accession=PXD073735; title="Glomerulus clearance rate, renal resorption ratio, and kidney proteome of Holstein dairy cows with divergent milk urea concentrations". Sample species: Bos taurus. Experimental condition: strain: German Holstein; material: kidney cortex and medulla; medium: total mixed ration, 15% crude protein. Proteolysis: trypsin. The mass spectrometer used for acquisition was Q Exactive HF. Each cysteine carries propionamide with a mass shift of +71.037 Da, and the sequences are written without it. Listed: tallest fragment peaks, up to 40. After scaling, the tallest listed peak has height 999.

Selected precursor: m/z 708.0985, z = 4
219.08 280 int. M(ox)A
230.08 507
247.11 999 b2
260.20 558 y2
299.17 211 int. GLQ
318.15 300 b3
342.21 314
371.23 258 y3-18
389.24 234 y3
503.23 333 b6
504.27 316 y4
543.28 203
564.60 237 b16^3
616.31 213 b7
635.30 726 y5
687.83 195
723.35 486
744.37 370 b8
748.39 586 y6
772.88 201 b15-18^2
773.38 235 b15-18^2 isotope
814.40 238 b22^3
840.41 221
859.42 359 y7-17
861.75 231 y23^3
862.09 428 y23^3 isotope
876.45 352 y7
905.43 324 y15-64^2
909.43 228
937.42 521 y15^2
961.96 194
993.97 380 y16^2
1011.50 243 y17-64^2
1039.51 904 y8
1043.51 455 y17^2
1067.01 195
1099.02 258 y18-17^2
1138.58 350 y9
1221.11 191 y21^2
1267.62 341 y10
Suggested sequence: VM(ox)AAGGLQVLGHM(ox)HQEVYQIMDEIK
Confidence in the match: almost certain, 99%
Alternatives: -
Theoretical neutral mass: 2828.3659 Da | Mass error: -0.4 ppm | Bonds covered: 17 of 24 | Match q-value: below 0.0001 | From protein: Alanine--glyoxylate aminotransferase (AGXT, A7MBF1) | Protein's organism: Bos taurus